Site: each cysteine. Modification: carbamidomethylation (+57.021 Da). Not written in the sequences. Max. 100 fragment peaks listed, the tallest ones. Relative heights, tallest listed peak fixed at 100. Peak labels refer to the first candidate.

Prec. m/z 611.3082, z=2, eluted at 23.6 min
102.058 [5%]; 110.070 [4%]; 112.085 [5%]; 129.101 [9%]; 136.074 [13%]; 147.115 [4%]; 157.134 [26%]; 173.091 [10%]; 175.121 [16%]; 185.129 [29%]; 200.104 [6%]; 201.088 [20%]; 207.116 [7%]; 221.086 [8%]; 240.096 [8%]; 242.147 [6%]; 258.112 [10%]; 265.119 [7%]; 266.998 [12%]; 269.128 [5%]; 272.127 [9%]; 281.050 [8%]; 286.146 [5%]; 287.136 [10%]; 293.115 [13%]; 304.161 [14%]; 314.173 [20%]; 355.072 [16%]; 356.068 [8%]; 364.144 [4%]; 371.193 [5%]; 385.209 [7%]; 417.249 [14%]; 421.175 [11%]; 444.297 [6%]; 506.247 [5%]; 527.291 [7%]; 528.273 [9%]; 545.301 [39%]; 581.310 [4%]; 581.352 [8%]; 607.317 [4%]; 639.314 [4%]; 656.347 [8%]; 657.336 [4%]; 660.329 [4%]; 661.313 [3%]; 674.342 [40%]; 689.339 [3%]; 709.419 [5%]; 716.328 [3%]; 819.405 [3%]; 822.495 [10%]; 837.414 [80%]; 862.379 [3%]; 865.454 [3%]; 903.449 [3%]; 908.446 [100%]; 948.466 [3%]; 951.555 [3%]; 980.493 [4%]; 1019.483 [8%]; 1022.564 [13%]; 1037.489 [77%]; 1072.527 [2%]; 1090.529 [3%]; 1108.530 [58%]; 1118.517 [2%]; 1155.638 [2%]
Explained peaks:
175.121: y1 +R
304.161: y2 +E
417.249: y3 +I
545.301: y4 +Q
674.342: y5 +E
837.414: y6 +Y
908.446: y7 +A
1037.489: y8 +E
1108.530: y9 +A
185.129: b2 +LA
314.173: b3 +E
385.209: b4 +A
286.146: y2-18
287.136: y2-17
527.291: y4-18
528.273: y4-17
656.347: y5-18
819.405: y6-18
1019.483: y8-18
1090.529: y9-18
157.134: a2
173.091: int. AE-28
201.088: int. AE
265.119: int. YE-28
272.127: int. AEA
293.115: int. YE
371.193: int. EQI
421.175: int. YEQ
136.074: imm Y
Suggested sequence: LAEAYEQIER
Confidence in the match: 99%
Other possibilities: none
Modifications: none; Monoisotopic mass: 1220.6037 Da; Matched intensity: 74%; Order not shown by the fragments: none

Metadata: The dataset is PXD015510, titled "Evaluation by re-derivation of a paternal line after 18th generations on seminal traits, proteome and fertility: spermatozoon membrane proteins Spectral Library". The material is from Oryctolagus cuniculus cuniculus. The sample: strain: paternal line R; material: spermatozoa. Proteolytic enzyme: trypsin. Analysis was carried out on TripleTOF 5600.